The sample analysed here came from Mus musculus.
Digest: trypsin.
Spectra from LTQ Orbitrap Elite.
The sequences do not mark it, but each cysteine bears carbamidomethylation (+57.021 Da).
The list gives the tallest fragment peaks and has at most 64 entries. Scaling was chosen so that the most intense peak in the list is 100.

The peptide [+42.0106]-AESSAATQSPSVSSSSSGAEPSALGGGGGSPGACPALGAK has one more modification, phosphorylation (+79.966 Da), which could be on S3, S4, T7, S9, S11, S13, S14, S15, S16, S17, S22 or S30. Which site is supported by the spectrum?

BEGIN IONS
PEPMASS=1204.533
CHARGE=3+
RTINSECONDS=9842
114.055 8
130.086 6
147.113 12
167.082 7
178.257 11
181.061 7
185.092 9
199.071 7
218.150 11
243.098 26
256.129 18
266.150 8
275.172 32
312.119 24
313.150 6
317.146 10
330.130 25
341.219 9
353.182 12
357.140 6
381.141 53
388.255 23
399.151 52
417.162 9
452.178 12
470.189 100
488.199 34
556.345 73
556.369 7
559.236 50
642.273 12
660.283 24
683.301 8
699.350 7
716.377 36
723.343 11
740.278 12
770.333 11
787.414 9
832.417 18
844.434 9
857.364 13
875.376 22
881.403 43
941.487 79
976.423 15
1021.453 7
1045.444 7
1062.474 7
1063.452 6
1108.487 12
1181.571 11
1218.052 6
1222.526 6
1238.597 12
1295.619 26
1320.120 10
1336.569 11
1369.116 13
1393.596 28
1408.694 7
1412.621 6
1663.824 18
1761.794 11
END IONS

S30 bears the modification, and the peptide is [+42.0106]-AESSAATQSPSVSSSSSGAEPSALGGGGGS[+79.9663]PGACPALGAK. What is seen for y11 at 1108.487, y15 at 1336.569 and y16 at 1393.596 fits S30 and does not fit S22. Ion evidence (y20²⁺ at 881.403, y11 at 1108.487 and y16 at 1393.596) fits S30, not S17. The evidence from y20²⁺ at 881.403, y11 at 1108.487 and y16 at 1393.596 fits S30 and not S16.

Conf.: confident
Explained peaks:
y1 147.113
y2 218.150
y3 275.172
y4 388.255
y6 556.345
y7 716.377
y8 787.414
y9 844.434
y10 941.487
y11 1108.487
y13 1222.526
y15 1336.569
y16 1393.596
y20 1761.794
y20²⁺ 881.403
y31²⁺ 1369.116
y32²⁺ 1412.621
b1 114.055
b2 243.098
b3 330.130
b4 417.162
b5 488.199
b6 559.236
b7 660.283
b9 875.376
y1-NH3 130.086
y7-NH3 699.350
y14-H3PO4 1181.571
y15-H3PO4 1238.597
y16-H3PO4 1295.619
y17-H3PO4 1408.694
y20-H3PO4 1663.824
y20-H3PO4²⁺ 832.417
y31-H3PO4²⁺ 1320.120
b3-H2O 312.119
b4-H2O 399.151
b5-H2O 470.189
b7-H2O 642.273
b8-H2O 770.333
b9-H2O 857.364
int. SP-H2O 167.082
int. SP 185.092
int. PSA 256.129
int. QSP 313.150
int. TQS 317.146